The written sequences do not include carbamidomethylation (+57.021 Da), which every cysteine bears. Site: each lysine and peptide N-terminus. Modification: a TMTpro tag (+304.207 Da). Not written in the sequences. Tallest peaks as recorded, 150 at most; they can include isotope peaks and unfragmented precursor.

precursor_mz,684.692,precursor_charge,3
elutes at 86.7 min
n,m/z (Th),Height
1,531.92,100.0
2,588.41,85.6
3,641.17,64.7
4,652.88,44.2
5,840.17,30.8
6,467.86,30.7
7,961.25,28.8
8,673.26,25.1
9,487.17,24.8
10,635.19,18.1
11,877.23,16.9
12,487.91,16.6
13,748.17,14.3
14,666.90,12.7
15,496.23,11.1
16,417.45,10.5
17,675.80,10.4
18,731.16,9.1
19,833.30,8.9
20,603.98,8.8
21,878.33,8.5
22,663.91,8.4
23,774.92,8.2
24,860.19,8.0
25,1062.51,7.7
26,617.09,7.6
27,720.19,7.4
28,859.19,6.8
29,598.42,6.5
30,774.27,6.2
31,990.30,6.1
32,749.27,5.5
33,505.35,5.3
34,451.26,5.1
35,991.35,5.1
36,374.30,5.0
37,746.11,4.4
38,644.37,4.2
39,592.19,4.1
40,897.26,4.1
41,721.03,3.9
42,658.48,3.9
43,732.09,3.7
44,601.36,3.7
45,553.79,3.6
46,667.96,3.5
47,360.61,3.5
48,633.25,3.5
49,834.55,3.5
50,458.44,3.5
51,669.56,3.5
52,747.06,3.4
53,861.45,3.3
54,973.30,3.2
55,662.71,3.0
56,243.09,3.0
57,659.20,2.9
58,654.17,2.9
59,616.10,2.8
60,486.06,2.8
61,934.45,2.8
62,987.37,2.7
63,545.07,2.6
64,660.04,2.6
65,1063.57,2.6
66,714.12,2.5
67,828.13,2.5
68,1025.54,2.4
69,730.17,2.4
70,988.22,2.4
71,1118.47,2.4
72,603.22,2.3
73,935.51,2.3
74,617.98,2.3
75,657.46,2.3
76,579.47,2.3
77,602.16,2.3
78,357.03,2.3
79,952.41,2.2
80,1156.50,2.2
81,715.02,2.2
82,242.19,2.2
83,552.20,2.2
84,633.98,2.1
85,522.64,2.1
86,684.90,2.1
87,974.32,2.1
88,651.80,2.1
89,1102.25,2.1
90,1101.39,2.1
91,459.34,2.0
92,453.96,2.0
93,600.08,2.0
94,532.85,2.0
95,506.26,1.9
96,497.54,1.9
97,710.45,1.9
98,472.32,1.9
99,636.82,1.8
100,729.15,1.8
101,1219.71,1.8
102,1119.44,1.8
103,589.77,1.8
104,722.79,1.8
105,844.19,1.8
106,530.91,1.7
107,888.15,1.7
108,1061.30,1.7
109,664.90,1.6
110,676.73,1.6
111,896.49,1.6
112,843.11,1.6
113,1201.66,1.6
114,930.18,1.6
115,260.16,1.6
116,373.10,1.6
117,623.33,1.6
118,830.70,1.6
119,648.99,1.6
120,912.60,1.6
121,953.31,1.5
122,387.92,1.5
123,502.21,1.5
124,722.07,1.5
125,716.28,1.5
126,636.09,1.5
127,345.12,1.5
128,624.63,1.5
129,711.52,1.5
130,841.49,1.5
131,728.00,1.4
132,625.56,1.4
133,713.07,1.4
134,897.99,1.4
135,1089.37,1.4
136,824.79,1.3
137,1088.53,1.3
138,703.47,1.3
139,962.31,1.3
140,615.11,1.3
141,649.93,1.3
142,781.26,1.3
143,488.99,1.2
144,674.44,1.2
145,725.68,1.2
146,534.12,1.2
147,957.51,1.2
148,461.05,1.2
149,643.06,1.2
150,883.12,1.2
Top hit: SSIQITGALEDQMNQL
P(correct): 90%
Mods: only the fixed ones
Chemical formula: C80[13C]7H147N21[15N]2O31S
Backbone bonds with an ion: 11 of 15
Protein's organism: Homo sapiens
Specificity: one end was not made by the enzyme
Peak labels:
b_5++: 417.45
a_2: 451.26
b_6++: 467.86
y_4-H2O: 487.17
b_7++: 496.23
b_8++: 531.92
b_9++: 588.41
b_3: 592.19
y_5: 633.25
b_10++: 652.88
b_4: 720.19
b_4 isotope: 721.03
y_6-NH3: 731.16
y_6-NH3 isotope: 732.09
y_6: 748.17
y_6 isotope: 749.27
b_5: 833.30
b_13++: 840.17
y_7: 877.23
y_7 isotope: 878.33
b_6: 934.45
b_15++: 961.25
y_8: 990.30
b_8: 1062.51
b_8 isotope: 1063.57
y_10: 1118.47
y_10 isotope: 1119.44

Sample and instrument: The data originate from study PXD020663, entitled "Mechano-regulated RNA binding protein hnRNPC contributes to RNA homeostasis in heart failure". Organism of origin: Homo sapiens. Digestion protease: trypsin. Which instrument and fragmentation? Orbitrap Fusion Lumos and CID. Fragments were measured at unit resolution, so match them within 0.5 m/z.